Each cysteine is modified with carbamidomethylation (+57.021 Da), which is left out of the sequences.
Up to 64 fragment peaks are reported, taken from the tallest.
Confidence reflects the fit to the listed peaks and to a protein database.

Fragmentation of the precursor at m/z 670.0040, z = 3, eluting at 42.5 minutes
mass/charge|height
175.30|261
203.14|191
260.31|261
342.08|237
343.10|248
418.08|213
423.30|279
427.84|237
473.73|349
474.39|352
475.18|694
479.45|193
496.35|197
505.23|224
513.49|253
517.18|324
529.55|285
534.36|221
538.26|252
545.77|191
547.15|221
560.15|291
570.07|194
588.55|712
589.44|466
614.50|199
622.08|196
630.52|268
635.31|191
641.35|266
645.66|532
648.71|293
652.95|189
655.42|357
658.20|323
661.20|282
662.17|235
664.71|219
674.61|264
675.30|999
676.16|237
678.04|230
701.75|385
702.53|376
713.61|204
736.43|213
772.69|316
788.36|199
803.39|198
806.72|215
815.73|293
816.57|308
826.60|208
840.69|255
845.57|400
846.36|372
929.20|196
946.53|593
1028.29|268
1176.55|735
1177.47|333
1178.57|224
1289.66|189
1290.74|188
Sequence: ETM(+15.99)DLLITETGIGAEKDR (99%)
PTMs: oxidation on M3; Precursor mass error: +3.5 ppm; Bond coverage: 11 of 17; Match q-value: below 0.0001; Measured neutral mass: 2006.990 Da
Assigned peaks:
y1: 175.30
y3: 418.08
y4: 547.15
y6: 675.30
y7: 788.36
y8: 845.57
y8++: 423.30
y9: 946.53
y9++: 473.73
y10++: 538.26
y11: 1176.55
y11++: 588.55
y12: 1289.66
y12++: 645.66
y13++: 701.75
b4-H2O: 475.18
a2: 203.14
y6 M+1: 676.16
y11 M+1: 1177.47
y12 M+1: 1290.74

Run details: The sample material stems from Arabidopsis thaliana. The study asks how CLE45 peptide signalling through the receptor kinase BAM3 regulates its downstream effector MAKR5 in Arabidopsis vascular development. MAKR5-GFP was immunoprecipitated from wild-type or bam3-2 backgrounds after mock or CLE45 treatment in three experiments (roots, seedlings, VISUAL-assay cotyledons). Interactors and MAKR5 phosphorylation were analysed by LC-MS/MS. Recorded for this sample: treatment: CLE45 peptide; material: roots; dose: 20 nM; time: 3 h treatment; extract: anti-GFP immunoprecipitate, gel lane 15-250 kDa. The sample was digested using trypsin. Spectrometer: Orbitrap Fusion. Fragments were measured at unit resolution, so match them within 0.5 m/z.